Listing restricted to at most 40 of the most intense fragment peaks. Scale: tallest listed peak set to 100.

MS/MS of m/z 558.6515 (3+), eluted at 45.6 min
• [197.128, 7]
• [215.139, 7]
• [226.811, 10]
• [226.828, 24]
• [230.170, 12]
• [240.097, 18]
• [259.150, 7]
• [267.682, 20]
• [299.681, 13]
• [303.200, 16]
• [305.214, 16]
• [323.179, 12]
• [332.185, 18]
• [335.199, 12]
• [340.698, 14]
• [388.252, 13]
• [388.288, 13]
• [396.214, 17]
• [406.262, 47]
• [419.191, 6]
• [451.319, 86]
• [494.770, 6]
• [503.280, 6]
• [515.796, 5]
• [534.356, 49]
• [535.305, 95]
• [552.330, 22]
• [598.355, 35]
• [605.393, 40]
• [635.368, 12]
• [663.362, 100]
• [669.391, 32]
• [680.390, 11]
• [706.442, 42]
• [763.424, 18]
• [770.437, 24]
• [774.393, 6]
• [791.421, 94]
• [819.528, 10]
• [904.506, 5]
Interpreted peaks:
  451.319 y1
  598.355 y2
  299.681 y2++
  669.391 y3
  335.199 y3++
  770.437 y4
  406.262 b1
  535.305 b2
  663.362 b3
  791.421 b4
  904.506 b5
  534.356 y2-CH4SO
  267.682 y2-CH4SO++
  605.393 y3-CH4SO
  303.200 y3-CH4SO++
  706.442 y4-CH4SO
  819.528 y5-CH4SO
  774.393 b4-NH3
  635.368 a3
  763.424 a4
  197.128 internal LT-H2O
  215.139 internal LT
  305.214 tag ion
Best match: [TMTpro]-TEQQLTAM[Oxidation]K[TMTpro] - secure, 99%
Molecular formula: C59[13C]14H126N14[15N]4O23S
Calculated monoisotopic mass: 1672.9315 Da
Intensity explained: 79%
Precursor neutral mass: 1672.933 Da
Order not shown by the fragments: none

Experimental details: Digestion of the proteins employed trypsin. The instrument was Orbitrap Fusion Lumos.